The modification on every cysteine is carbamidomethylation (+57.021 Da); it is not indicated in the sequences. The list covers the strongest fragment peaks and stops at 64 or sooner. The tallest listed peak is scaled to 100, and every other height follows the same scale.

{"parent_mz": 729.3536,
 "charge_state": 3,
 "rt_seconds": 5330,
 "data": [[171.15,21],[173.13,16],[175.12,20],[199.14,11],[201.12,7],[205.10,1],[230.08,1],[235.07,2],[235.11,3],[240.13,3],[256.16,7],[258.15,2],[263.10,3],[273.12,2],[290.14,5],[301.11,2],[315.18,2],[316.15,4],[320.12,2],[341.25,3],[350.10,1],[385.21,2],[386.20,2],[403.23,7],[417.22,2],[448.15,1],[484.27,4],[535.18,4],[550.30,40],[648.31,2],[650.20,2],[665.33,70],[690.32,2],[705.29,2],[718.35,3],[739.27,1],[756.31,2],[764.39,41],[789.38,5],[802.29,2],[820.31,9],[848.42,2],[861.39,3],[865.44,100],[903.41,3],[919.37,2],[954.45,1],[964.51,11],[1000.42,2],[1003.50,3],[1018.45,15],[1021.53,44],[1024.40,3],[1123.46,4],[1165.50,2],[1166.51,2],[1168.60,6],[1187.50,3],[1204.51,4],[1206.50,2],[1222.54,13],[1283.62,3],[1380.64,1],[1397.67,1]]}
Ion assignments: 175.12 (y1), 290.14 (y2), 403.23 (y3), 550.30 (y4), 665.33 (y5), 764.39 (y6), 865.44 (y7), 964.51 (y8), 1021.53 (y9), 1168.60 (y10), 1283.62 (y11), 1397.67 (y12), 199.14 (b2), 256.16 (b3), 484.27 (b5), 789.38 (b8), 1018.45 (b10), 1222.54 (b12), 273.12 (y2-NH3), 386.20 (y3-NH3), 848.42 (y7-NH3), 1380.64 (y12-NH3), 954.45 (b10-CH4SO), 171.15 (a2), 173.13 (internal VT-CO), 201.12 (internal VT), 205.10 (internal FG), 230.08 (internal ND), 235.07 (internal SM(+15.99)), 235.11 (internal DF-CO), 240.13 (internal GVT-H2O), 258.15 (internal GVT), 263.10 (internal DF), 301.11 (internal AND), 316.15 (internal LDS), 320.12 (internal DFG), 350.10 (internal DSM(+15.99)), 385.21 (internal VGLD), 448.15 (internal M(+15.99)AND)
Candidates, best first:
1. VVGLDSM(+15.99)ANDFGVTVDFLDR, 99%
Modifications: oxidation on M7
Elemental formula: C95H148N24O33S
Theoretical neutral mass: 2185.0361 Da
Precursor error: +1.3 ppm
Bonds covered: 15 of 19
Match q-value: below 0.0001
Protein: PCI domain-containing protein (SMACR_06143, A0A8S8ZEF2)
Precursor neutral mass: 2185.039 Da
Residues whose order the peaks leave open: L4-D5, S6-A8

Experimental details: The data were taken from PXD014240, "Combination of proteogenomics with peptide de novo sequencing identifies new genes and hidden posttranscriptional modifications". Source organism: Sordaria macrospora. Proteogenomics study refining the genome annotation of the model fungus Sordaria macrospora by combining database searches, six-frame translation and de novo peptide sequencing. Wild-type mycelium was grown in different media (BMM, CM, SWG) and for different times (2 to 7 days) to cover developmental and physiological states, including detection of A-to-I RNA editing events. Sample details: strain: R19027 (wild type); genotype: wild type; genome: PRJNA391581; material: mycelium; time: 7 days; medium: BMM liquid medium; method: trypsin digestion, pH 8. The digest was prepared with trypsin.